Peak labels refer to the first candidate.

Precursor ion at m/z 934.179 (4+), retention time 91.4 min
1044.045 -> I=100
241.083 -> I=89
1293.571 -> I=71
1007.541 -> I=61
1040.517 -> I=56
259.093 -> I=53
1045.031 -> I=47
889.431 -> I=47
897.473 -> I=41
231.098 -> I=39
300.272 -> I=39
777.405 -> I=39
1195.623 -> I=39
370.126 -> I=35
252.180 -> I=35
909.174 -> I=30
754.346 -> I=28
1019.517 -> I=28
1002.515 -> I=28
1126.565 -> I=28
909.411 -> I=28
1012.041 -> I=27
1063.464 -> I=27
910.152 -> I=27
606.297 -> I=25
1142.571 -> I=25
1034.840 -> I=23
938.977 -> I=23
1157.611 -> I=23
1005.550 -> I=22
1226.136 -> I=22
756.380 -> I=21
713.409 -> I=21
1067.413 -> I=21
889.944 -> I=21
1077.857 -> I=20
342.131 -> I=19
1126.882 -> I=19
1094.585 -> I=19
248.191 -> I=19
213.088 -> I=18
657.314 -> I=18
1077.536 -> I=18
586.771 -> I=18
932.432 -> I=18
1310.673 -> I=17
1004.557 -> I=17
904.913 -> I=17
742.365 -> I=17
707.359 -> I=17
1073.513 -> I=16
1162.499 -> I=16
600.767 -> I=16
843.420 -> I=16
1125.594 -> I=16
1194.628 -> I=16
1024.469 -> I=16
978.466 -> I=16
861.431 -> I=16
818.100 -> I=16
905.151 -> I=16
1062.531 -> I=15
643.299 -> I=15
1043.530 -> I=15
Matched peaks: {"a2": 231.098, "b2-H2O": 241.083, "b2": 259.093, "b3-H2O": 370.126, "y5-NH3": 606.297, "y7-CH4SO": 713.409, "y7": 777.405, "y16(2+)": 938.977, "y18-CH4SO(2+)": 1012.041, "y27(3+)": 1034.840, "y18(2+)": 1044.045, "y20(2+)": 1157.611, "y21(2+)": 1226.136}
Peptide call: EEEEDGQEGS[+79.9663]IHNLPLVTSQR[+6.0201]PFYDGPM[+15.9949]PTPR[+6.0201]
Match probability: 90%
Next best: n/a
Modified residues: phosphorylation on S10, a heavy SILAC label on R21, oxidation on M28 and a heavy SILAC label on R32; Bonds covered: 7 of 31; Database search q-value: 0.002; Precursor neutral mass: 3732.687 Da

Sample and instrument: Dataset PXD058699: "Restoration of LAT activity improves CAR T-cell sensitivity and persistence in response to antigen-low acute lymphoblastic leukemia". Organism: Homo sapiens. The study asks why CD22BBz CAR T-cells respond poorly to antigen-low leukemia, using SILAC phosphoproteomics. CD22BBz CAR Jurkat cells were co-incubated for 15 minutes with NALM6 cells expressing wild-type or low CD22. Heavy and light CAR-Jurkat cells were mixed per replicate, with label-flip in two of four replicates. Sample details: strain: Jurkat (CD22BBz CAR clone) co-incubated with NALM6; material: cells; time: 15 min co-incubation; extract: phosphopeptides (TiO2 and Fe-NTA enrichment); fraction: high pH fraction 5. The digestion used trypsin. Spectra were recorded on Q Exactive HF-X using HCD fragmentation.